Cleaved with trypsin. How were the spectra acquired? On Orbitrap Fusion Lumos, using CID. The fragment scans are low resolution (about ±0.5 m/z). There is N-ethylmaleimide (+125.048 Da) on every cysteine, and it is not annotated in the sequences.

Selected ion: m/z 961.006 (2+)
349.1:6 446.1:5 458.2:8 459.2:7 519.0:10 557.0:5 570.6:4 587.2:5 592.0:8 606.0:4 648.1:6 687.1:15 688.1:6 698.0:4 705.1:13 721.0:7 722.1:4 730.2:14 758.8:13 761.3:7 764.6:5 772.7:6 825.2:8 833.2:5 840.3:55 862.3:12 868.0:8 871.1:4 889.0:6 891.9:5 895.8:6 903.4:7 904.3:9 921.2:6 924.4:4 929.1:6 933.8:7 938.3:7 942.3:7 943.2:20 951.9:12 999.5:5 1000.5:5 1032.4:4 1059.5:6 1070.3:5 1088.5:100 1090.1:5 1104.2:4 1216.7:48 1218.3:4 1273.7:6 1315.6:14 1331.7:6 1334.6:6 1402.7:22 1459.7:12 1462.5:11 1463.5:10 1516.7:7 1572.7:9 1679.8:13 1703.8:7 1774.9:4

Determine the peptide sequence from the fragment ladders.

The precursor sits at m/z 961.006 with charge 2+, so the neutral mass is 1919.997 Da.

From the C-terminus, the y series, with water plus one proton (19.018) as its origin:
y(n) 349.1: +330.1 = an unresolved gap
y(n) 761.3: +412.2 = an unresolved gap
y(n) 862.3: +101.0 = T
y(n) 1088.5: +226.2 = possibly E + P, or L/I + L/I (order not shown)
y(n) 1216.7: +128.2 = K/Q
y(n) 1315.6: +98.9 = V
y(n) 1402.7: +87.1 = S
y(n) 1516.7: +114.0 = a mass that would fit N, or G + G
y(n) 1679.8: +163.1 = Y
Step from the last y ion to MH+: 241.2 = possibly K/Q + L/I (order not shown)

b ions read from the N-terminal end; the starting point is a proton (1.007):
b(n) 705.1: +704.1 = an unresolved gap
b(n) 1059.5: +354.4 = an unresolved gap
b(n) 1273.7: +214.2 = possibly D + V, or L/I + T (order not shown)
b(n) 1572.7: +299.0 = possibly A + C(+125.05), or L/I + W (order not shown)
b(n) 1703.8: +131.1 = M
b(n) 1774.9: +71.1 = A
Beyond the last b ion, up to the whole peptide (MH+, less water): 128.1 = K/Q

Between the cleavages of b 1273.7 and y 761.3, by the precursor mass: 113.0 = L/I

Putting the steps together: <gap 241.2>Y<gap 114.0>SV(K/Q)<gap 226.2>TL<gap 299.0>MA(K/Q). This is not a full sequence. Each L may be isoleucine.

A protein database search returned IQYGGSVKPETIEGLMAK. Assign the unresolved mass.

241.2 Da is IQ, whose residues add up to 241.143.
114.0 Da is GG, whose residues add up to 114.043.
226.2 Da is PE, whose residues add up to 226.095.
299.0 Da is EGL, whose residues add up to 299.148.
The peptide's calculated mass is 1920.003 Da.

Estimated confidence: 99%
Peak labels: 349.1: y3; 761.3: y7; 862.3: y8; 1088.5: y10; 1216.7: y11; 1315.6: y12; 1402.7: y13; 1516.7: y15; 758.8: y15++; 1679.8: y16; 840.3: y16++; 904.3: y17++; 705.1: b7; 1059.5: b10; 1273.7: b12; 1572.7: b15; 1703.8: b16; 1774.9: b17; 519.0: b5 or y5; 730.2: y14++ or b14++; 1459.7: y14 or b14; 951.9: parent-H2O++